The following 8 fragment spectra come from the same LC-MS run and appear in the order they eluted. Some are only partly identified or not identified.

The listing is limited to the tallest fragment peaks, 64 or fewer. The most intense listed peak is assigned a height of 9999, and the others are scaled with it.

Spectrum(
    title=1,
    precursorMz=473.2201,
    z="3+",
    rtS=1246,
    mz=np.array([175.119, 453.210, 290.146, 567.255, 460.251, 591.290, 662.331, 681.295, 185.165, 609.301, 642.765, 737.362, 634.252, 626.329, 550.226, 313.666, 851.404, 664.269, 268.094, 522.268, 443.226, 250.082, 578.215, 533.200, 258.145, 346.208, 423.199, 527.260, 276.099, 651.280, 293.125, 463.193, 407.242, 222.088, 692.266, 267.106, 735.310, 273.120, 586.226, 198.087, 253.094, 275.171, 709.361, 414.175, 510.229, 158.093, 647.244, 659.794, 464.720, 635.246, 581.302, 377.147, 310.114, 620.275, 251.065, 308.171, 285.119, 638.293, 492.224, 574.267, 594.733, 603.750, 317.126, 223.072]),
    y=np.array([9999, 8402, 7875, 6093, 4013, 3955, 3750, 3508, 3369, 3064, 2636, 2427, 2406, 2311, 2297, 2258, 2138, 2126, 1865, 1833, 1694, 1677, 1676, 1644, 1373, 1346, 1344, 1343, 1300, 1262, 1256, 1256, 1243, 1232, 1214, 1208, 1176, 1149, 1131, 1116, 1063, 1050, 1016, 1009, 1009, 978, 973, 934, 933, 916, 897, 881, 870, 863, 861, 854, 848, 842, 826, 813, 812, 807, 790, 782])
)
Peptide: VIH[+57.0215]DSQNNYDR
Confidence: low, 55%
Lower-ranked matches: [+57.0215]-VIHDSQNNYDR, very low, 15%
Annotated peaks for the leading candidate:
- y1-NH3, 158.093
- y1, 175.119
- a2, 185.165
- y2-NH3, 273.120
- y2, 290.146
- int. IH[+57.0215], 308.171
- int. H[+57.0215]D, 310.114
- b3, 407.242
- int. IH[+57.0215]D, 423.199
- y3, 453.210
- int. IH[+57.0215]DS, 510.229
- b4, 522.268
- y4-NH3, 550.226
- y4, 567.255
- a5, 581.302
- b5-H2O, 591.290
- y9-NH3++, 594.733
- b5, 609.301
- y10-NH3++, 651.280
- y10++, 659.794
- y5-NH3, 664.269
- y5, 681.295
- a6, 709.361
- b6, 737.362
- b7, 851.404

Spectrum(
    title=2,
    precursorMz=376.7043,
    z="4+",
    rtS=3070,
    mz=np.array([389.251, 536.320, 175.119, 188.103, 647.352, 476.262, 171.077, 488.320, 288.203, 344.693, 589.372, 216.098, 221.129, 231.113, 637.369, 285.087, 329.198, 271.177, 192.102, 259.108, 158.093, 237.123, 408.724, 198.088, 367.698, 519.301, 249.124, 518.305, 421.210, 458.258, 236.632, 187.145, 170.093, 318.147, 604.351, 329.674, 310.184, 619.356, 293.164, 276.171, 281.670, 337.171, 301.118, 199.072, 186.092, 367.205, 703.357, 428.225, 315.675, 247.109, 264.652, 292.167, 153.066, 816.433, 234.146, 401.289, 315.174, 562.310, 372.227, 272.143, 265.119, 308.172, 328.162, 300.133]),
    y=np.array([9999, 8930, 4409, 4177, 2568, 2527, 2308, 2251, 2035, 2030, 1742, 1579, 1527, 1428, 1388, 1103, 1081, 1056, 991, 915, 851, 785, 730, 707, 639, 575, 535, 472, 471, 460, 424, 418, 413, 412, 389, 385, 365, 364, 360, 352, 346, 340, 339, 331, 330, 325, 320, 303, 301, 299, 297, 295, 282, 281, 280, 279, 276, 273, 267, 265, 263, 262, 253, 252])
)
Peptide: YKEPAVIH[+57.0215]FQSK
Confidence: low, 40%
Annotated peaks:
- y2, 234.146
- b2, 292.167
- y6++, 408.724
- b3, 421.210
- y7++, 458.258
- y5, 703.357
- y6, 816.433

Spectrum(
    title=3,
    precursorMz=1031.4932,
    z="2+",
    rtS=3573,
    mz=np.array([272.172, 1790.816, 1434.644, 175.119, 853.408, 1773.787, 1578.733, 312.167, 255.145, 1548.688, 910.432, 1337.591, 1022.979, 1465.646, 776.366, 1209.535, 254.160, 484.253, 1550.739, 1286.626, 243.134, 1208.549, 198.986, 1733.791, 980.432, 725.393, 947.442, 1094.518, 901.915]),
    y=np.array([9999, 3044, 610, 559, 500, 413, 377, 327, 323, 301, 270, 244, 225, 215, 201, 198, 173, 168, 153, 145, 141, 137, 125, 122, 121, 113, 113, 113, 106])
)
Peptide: LENPQH[+57.0215]GNFNEQLPDPR
Confidence: medium, 70%
Annotated peaks:
- y1, 175.119
- b2, 243.134
- y2-H2O, 254.160
- y2-NH3, 255.145
- y2, 272.172
- y4, 484.253
- y6, 725.393
- b6, 776.366
- y14++, 853.408
- y15-NH3++, 901.915
- y15++, 910.432
- b8, 947.442
- precursor-NH3++, 1022.979
- b9, 1094.518
- b10, 1208.549
- y11, 1286.626
- b11, 1337.591
- b12, 1465.646
- a13, 1550.739
- b13, 1578.733
- b15-NH3, 1773.787
- b15, 1790.816

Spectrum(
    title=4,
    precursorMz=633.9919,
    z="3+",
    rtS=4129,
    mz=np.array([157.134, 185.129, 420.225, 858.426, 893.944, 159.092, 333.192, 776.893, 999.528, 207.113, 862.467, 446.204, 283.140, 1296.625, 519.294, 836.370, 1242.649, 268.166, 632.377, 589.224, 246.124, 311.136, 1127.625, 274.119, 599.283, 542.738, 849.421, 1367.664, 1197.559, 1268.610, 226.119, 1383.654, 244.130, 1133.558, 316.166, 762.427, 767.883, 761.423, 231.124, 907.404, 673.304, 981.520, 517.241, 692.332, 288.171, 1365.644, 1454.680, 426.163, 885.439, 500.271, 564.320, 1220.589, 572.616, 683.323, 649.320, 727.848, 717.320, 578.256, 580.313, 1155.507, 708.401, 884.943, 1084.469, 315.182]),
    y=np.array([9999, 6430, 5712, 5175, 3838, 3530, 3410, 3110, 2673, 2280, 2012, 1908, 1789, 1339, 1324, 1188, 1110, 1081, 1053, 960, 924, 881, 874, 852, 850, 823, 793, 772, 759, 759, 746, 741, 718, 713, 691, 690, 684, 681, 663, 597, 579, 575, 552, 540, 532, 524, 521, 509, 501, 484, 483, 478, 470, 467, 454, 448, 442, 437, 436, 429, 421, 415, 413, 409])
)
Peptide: IAYGD[-18.0106]GVDKHTELVSWK
Confidence: medium, 80%
Lower-ranked matches: IAYGDGVD[-18.0106]KHTELVSWK, very low, 5%
Annotated peaks for the leading candidate:
- a2, 157.134
- W immonium, 159.092
- b2, 185.129
- int. DK, 244.130
- int. SW-CO, 246.124
- int. SW, 274.119
- int. GD[-18.0106]GV, 311.136
- y2-H2O, 315.182
- y2-NH3, 316.166
- y2, 333.192
- y3, 420.225
- y8++, 500.271
- y4, 519.294
- y9++, 564.320
- y15+++, 572.616
- y5, 632.377
- y6, 761.423
- y14-H2O++, 767.883
- y14++, 776.893
- y15-H2O++, 849.421
- y15++, 858.426
- y7, 862.467
- y16-H2O++, 884.943
- y16-H2O++ iso1, 885.439
- y16++, 893.944
- y8-H2O, 981.520
- y8, 999.528
- y9, 1127.625
- y10, 1242.649

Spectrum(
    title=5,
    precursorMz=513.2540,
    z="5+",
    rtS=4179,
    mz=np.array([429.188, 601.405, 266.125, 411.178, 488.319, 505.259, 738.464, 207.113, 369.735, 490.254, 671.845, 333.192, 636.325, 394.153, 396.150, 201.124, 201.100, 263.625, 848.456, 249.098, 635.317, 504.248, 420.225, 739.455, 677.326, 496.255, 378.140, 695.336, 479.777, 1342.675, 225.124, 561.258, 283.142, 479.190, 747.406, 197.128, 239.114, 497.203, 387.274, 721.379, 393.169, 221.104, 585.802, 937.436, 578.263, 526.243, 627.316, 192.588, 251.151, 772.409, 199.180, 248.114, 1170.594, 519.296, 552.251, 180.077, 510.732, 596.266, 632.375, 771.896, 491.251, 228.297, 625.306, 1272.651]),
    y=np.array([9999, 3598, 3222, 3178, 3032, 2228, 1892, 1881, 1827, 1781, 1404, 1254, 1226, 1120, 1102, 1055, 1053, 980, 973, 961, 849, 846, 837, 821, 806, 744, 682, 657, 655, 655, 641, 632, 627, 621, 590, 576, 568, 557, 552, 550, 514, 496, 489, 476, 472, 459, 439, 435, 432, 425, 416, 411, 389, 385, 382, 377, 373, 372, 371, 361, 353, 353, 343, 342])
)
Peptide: HQYPVEEHTVATD[-18.0106]DGYHLTVLR
Confidence: low, 45%
Lower-ranked matches: HQYPVEEHTVATDD[-18.0106]GYHLTVLR, low, 40%
Annotated peaks for the leading candidate:
- int. PV, 197.128
- int. TV, 201.124
- int. HT-H2O, 221.104
- int. HT, 239.114
- b2-H2O, 248.114
- b2-NH3, 249.098
- int. HL, 251.151
- b4++, 263.625
- b2, 266.125
- y6++, 369.735
- int. EEH-H2O, 378.140
- y3, 387.274
- int. EEH, 396.150
- b3-H2O, 411.178
- b3, 429.188
- y8++, 479.777
- y4, 488.319
- int. EEHT, 497.203
- b8++, 510.732
- b4, 526.243
- b9-H2O++, 552.251
- b9++, 561.258
- y10++, 585.802
- y5, 601.405
- b5, 625.306
- y11-H2O++, 627.316
- y11++, 636.325
- y12++, 671.845
- y13++, 721.379
- y6, 738.464
- y14++, 771.896
- y10, 1170.594
- y12, 1342.675

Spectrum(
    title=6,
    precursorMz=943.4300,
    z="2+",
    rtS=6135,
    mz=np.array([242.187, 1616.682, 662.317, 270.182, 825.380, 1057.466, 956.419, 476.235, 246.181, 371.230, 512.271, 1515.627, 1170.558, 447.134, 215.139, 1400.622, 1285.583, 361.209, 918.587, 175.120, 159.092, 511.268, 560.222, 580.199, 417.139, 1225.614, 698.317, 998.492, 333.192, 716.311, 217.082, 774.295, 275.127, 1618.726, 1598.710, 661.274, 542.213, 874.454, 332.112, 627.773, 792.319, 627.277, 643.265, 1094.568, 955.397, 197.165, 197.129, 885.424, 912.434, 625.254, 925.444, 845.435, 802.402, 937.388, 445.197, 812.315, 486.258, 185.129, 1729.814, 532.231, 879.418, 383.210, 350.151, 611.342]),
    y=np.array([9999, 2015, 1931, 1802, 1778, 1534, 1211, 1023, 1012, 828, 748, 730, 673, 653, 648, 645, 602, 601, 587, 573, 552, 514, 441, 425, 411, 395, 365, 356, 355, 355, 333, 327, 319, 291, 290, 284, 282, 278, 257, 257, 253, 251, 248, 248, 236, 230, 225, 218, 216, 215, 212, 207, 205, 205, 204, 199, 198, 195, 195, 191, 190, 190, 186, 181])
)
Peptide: K[+27.9949]ITDDDLTMYWDDVK
Confidence: fairly high, 90%
PTMs: formylation on K1 | Precursor error: +0.2 ppm
Annotated peaks:
- W immonium, 159.092
- int. IT-H2O, 197.129
- int. IT, 215.139
- int. TD, 217.082
- a2, 242.187
- y2, 246.181
- b2, 270.182
- int. TDD, 332.112
- int. YW, 350.151
- y3, 361.209
- b3, 371.230
- int. WDD, 417.139
- int. ITDD, 445.197
- int. TDDD, 447.134
- y4, 476.235
- b4, 486.258
- y5, 662.317
- b6, 716.311
- y6, 825.380
- b8-H2O, 912.434
- y7, 956.419
- y8, 1057.466
- y9, 1170.558
- y10, 1285.583
- y11, 1400.622
- y12, 1515.627
- y13, 1616.682

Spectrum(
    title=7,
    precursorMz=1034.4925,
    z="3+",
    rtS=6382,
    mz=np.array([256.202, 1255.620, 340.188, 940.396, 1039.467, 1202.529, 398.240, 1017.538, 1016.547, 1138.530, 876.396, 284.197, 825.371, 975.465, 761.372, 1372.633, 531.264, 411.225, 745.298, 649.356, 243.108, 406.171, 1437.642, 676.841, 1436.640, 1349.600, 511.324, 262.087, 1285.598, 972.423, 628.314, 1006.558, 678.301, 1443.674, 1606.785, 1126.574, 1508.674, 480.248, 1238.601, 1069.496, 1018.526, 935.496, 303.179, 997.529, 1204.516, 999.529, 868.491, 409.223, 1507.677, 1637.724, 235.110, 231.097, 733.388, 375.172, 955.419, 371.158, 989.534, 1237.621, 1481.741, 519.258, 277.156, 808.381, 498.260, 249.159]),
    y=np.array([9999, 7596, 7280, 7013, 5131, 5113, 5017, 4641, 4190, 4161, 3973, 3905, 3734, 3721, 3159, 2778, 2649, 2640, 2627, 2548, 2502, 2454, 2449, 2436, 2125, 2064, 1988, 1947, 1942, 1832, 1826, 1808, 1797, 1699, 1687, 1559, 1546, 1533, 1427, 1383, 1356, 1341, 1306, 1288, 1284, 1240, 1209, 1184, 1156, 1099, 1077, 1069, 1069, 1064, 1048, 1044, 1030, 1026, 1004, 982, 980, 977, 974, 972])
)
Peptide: [+57.0215]-LLNIKNDEEEPLEASFYVDFM[+15.9949]NNQR
Confidence: medium, 70%
Annotated peaks:
- int. SF, 235.110
- int. NQ, 243.108
- a2, 256.202
- int. M[+15.9949]N, 262.087
- b2, 284.197
- y2, 303.179
- int. EPL, 340.188
- b3, 398.240
- int. PLEA, 411.225
- int. PLEAS, 498.260
- b4, 511.324
- y4, 531.264
- b10++, 628.314
- b11++, 676.841
- y5, 678.301
- b12++, 733.388
- y6-CH4SO, 761.372
- y6, 825.371
- b7, 868.491
- y7-CH4SO, 876.396
- y7, 940.396
- y8-CH4SO, 975.465
- b8, 997.529
- y8, 1039.467
- b9, 1126.574
- y9-CH4SO, 1138.530
- y9, 1202.529
- b10-H2O, 1237.621
- b10-NH3, 1238.601
- b10, 1255.620
- y10-CH4SO, 1285.598
- y10, 1349.600
- y11-CH4SO, 1372.633
- y11, 1436.640
- y11 iso1, 1437.642
- y12-CH4SO, 1443.674
- y12, 1507.677
- y12 iso1, 1508.674

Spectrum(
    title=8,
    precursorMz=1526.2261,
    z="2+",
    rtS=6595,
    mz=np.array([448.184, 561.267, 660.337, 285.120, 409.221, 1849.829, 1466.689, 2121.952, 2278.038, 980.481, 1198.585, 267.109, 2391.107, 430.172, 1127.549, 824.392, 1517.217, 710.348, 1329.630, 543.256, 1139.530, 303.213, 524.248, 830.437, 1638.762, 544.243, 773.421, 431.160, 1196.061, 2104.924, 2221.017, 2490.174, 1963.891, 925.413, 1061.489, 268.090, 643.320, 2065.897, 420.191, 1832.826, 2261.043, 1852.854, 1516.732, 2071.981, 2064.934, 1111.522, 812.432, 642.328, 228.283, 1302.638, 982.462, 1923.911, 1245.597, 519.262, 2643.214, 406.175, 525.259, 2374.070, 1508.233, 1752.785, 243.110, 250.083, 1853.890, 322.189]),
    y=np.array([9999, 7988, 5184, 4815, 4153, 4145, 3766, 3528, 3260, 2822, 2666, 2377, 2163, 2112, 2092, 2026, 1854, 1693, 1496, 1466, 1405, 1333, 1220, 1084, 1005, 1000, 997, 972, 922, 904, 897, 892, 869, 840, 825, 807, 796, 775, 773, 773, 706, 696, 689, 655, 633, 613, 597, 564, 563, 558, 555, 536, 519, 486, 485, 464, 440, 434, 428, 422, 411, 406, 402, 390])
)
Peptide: unidentified

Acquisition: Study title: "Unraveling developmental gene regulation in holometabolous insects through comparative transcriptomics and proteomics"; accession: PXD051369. The biological source of the sample is Bombyx mori. Sample details: material: whole animal; time: egg, freshly laid (white); stage: egg. The digestion used trypsin. Note that the data were acquired on Orbitrap Exploris 480 with HCD fragmentation.